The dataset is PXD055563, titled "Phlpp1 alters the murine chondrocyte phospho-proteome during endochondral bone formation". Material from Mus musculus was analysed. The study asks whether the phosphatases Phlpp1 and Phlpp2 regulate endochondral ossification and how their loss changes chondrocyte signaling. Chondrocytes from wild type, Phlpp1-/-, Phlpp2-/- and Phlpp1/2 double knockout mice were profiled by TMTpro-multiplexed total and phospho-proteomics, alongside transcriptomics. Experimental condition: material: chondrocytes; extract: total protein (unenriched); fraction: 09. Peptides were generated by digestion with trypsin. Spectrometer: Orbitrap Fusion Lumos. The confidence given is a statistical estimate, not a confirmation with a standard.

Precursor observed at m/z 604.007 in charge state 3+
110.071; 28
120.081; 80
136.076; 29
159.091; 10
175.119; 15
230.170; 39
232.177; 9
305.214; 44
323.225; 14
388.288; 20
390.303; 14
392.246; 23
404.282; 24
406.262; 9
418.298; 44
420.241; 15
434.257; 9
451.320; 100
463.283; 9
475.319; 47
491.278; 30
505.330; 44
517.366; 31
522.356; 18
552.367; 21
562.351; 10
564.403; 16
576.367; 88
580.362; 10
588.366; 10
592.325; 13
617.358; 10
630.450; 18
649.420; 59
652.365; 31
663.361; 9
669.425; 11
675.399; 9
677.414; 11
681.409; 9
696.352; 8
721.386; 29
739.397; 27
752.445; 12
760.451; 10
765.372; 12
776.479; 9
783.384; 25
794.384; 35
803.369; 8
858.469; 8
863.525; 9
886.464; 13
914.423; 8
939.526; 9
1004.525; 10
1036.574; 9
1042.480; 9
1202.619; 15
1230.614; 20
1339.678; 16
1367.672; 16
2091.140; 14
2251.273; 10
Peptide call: [+304.2071]-SIM[+15.9949]SFFQPTK[+304.2071]
ID confidence: confident
Mods: a TMTpro tag on the N-terminus, oxidation on M3 and a TMTpro tag on K10
Chemical formula: C71[13C]14H134N14[15N]4O22S
Theoretical neutral mass: 1808.9992 Da
Matched intensity: 37%
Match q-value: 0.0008
Protein's organism: Mus musculus
Observed mass: 1808.999 Da
Residues whose order the peaks leave open: F6-Q7
Identified fragments: {"y1": 451.320, "y2": 552.367, "y3": 649.420, "b1": 392.246, "b2": 505.330, "b3": 652.365, "b4": 739.397, "b5": 886.464, "y4-NH3": 760.451, "b3-CH4SO": 588.366, "b4-CH4SO": 675.399, "b4-H2O": 721.386, "a5": 858.469, "imm F": 120.081, "tag ion": 305.214}